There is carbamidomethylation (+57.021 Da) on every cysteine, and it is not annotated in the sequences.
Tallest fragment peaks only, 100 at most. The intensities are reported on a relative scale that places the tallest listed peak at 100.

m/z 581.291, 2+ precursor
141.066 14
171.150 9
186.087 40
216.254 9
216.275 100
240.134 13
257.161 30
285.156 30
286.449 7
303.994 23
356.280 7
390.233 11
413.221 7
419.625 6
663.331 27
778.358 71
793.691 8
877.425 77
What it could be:
* GGAVVDTGDSGVK | 0.90
PTMs: none | Theoretical neutral mass: 1160.5673 Da | Cleavages seen: 5 of 12 | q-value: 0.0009 | Protein's organism: Danio rerio | Stretches of unproven order: G1-A3, T7-D9, S10-K13
Peak labels:
b(3)+	186.09
a(4)+	257.16
b(4)+	285.16
y(4)+	390.23
y(7)+	663.33
y(8)+	778.36
y(9)+	877.43

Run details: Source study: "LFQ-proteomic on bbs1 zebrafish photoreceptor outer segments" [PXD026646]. The sample was taken from Danio rerio. Experimental condition: material: photoreceptor outer segments (retina); genotype: wild type sibling; time: adult, 5 months; extract: sucrose gradient enriched outer segments. Peptides were produced with trypsin as the protease. The spectra come from Q Exactive HF, and fragmentation was by HCD.